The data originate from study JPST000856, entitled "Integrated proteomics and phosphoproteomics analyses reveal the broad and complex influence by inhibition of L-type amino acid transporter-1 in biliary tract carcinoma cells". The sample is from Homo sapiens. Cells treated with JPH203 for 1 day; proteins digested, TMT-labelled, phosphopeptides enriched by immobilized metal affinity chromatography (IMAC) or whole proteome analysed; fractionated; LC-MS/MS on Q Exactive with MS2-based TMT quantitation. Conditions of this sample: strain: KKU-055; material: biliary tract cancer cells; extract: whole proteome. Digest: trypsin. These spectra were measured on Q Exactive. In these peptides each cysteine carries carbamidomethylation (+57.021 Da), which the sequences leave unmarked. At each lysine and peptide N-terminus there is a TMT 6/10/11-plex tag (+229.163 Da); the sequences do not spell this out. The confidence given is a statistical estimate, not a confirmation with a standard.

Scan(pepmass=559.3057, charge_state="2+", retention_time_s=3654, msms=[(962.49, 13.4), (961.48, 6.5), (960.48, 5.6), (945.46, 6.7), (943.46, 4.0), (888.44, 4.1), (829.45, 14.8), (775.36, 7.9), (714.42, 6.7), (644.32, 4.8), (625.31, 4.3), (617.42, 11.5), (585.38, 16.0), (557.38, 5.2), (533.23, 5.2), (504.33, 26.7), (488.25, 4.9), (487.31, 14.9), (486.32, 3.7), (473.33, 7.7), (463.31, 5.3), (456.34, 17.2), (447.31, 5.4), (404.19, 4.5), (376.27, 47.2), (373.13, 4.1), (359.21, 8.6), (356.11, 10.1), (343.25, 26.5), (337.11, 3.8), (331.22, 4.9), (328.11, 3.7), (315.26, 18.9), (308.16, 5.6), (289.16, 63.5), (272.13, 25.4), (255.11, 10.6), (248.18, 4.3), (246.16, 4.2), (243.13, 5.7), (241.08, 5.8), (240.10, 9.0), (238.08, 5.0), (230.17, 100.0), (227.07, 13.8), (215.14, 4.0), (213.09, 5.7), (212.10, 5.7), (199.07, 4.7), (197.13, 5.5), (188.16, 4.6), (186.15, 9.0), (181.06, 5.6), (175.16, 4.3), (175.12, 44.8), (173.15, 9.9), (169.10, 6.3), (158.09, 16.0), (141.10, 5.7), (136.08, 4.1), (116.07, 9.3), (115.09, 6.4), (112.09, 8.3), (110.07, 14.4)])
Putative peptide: ILEEN(+0.98)NR
Confidence in the match: very strong, 99%
Modified residues: deamidation on N5 | Elemental formula: C44[13C]4H81N12[15N]O17 | Theoretical neutral mass: 1116.5978 Da | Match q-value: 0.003 | Residues whose order the peaks leave open: none
Peak identities:
mz,ion
230.17,whole tag
289.16,y2
175.12,y1
343.25,b1
272.13,y2-NH3
315.26,a1
456.34,b2
158.09,y1-NH3
585.38,b3
829.45,b5
112.09,imm(R-NH3)
775.36,y6
714.42,b4
557.38,a3
533.23,y4
404.19,y3